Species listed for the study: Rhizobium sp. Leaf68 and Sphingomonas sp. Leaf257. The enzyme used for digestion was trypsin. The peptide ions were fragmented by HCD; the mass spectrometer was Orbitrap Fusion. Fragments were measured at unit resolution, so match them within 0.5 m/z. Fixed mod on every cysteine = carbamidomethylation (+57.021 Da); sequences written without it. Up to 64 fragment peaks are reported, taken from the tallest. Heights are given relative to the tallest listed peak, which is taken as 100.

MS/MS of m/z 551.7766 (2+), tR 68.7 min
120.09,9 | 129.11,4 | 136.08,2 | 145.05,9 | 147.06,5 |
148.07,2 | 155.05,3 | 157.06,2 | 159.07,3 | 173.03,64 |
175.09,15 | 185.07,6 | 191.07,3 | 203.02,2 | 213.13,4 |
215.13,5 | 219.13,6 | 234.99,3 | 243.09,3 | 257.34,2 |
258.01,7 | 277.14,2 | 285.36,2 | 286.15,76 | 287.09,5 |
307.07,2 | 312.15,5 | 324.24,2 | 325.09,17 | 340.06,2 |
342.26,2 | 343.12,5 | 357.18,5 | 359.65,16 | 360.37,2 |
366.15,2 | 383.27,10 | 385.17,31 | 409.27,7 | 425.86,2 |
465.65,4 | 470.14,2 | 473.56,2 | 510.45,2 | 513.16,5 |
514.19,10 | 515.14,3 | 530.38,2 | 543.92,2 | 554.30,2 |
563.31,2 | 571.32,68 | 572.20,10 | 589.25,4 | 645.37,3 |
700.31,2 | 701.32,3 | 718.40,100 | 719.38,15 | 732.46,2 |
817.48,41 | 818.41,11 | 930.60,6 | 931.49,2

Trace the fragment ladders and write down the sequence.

From precursor m/z 551.7766 and charge 2+, the neutral mass comes to 1101.539 Da.

y series, read from the C-terminus, starting from water plus a proton (19.018):
y1 175.09: +156.07 = R
y2 312.15: +137.06 = H
y3 383.27: +71.12 = A
y4 514.19: +130.92 = M
y5 571.32: +57.13 = G
y6 718.40: +147.08 = F
y7 817.48: +99.08 = V
y8 930.60: +113.12 = L/I
The last y ion falls 171.95 short of MH+, which corresponds to a gap, perhaps A + T, or D + G

b ions read from the N-terminal end; the starting point is a proton (1.007):
b 173.03: +172.02 = a gap, perhaps A + T, or D + G
b 286.15: +113.12 = L/I
b 385.17: +99.02 = V
b 589.25: +204.08 = a gap, perhaps F + G, or G + M(+15.99)

Putting the steps together: <172.02>LVFGMAHR. This is not a full sequence. I and L are not distinguished.

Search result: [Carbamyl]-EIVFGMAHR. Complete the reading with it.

- [Carbamyl]-E: calculated 172.048, observed 172.02
Whole peptide: calculated 1101.539 Da, measured 1101.539.

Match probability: 0.90
Peaks accounted for:
imm F	120.09
a1	145.05
b1	173.03
y1	175.09
b2	286.15
y2	312.15
a3	357.18
y6^2+	359.65
y3-NH3	366.15
y3	383.27
b3	385.17
y7^2+	409.27
y4	514.19
y4 isotope	515.14
y5-NH3	554.30
y5	571.32
y5 isotope	572.20
b5	589.25
y6-NH3	701.32
y6	718.40
y6 isotope	719.38
y7	817.48
y7 isotope	818.41
y8	930.60
y8 isotope	931.49